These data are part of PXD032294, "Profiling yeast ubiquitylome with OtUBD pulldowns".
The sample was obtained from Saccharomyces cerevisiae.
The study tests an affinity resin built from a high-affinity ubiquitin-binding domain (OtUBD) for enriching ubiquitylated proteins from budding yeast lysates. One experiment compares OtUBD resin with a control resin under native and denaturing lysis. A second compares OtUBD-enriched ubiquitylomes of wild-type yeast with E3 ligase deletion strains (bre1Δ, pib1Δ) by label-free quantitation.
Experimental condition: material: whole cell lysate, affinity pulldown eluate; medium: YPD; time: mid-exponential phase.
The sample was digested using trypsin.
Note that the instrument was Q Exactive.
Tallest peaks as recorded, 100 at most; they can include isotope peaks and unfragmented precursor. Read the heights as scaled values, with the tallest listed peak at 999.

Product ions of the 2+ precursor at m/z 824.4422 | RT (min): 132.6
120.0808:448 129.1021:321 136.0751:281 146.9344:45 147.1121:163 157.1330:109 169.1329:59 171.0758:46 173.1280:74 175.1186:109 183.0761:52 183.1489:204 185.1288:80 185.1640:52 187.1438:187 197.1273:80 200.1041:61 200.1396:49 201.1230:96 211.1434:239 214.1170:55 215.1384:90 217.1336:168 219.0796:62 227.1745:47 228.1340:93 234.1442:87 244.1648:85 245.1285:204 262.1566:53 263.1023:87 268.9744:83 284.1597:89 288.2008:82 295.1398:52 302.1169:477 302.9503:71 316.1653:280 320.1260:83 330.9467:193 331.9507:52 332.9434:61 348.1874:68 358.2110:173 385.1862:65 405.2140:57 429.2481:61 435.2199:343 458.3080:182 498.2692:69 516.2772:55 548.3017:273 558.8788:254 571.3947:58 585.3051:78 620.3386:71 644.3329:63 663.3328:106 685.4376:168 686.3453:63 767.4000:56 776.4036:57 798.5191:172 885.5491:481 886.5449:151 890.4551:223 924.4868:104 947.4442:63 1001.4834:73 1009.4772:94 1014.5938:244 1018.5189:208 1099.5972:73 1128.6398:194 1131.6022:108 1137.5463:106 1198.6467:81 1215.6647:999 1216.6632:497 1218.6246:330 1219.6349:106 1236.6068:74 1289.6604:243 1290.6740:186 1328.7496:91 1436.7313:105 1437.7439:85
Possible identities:
  MSTISNESLNLGLLR | 99%
Modifications: none
Bonds covered: 12 of 14
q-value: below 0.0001
Source protein: Bud site selection protein 4 (BUD4, P47136)
Peak assignments:
ion	m/z
y11	1215.6647
y11 13C	1216.6632
y8	885.5491
b3-H2O	302.1169
y9	1014.5938
y10	1128.6398
y4	458.3080
y7	798.5191
y6	685.4376
y8 13C	886.5449
y1	175.1186
y12	1328.7496
b3	320.1260
y2	288.2008
y11-NH3	1198.6467
b2	219.0796
y5	571.3947
Probable co-eluting peptide: LPFASLQNLDISNSK (2+, m/z 823.94): y1 147.1121, b2 211.1434, y2 234.1442, y3 348.1874, b3 358.2110, b4 429.2481, y4 435.2199, b5 516.2772, y5 548.3017, y6 663.3328, y8 890.4551, y9 1018.5189, y10 1131.6022, y11 1218.6246, y12 1289.6604, y13 1436.7313